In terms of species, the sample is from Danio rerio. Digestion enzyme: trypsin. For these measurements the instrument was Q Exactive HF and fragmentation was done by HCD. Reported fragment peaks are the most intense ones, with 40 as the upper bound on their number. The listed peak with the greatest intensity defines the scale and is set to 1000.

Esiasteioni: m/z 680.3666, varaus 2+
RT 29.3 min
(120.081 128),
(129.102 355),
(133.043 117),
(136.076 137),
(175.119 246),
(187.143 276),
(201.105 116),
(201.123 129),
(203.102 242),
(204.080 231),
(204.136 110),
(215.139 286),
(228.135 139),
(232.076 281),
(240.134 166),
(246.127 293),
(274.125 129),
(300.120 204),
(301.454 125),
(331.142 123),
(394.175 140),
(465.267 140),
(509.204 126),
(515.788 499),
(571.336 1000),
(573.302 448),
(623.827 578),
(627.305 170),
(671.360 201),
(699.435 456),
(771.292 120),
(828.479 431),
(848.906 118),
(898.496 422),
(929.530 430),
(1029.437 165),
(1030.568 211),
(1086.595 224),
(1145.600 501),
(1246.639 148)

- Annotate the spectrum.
  175.119 y1
571.336 y4
699.435 y5
828.479 y6
929.530 y7
465.267 y7++
1030.568 y8
515.788 y8++
1145.600 y9
573.302 y9++
1246.639 y10
623.827 y10++
215.139 b2
187.143 a2
671.360 p-H2O++
203.102 internal-TT

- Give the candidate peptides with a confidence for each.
    LTDTTEKPLWR: 99%

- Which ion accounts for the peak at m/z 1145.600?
  The ion y9 accounts for m/z 1145.600: the last 9 residues (DTTEKPLWR), charge 1+.

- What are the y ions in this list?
  y1, y4, y5, y6, y7, y8, y9 and y10.

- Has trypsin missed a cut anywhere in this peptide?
  There are none.

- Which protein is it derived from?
  Sodium/glucose cotransporter 1 (slc5a1, Q6NWE6), residues 626 to 636.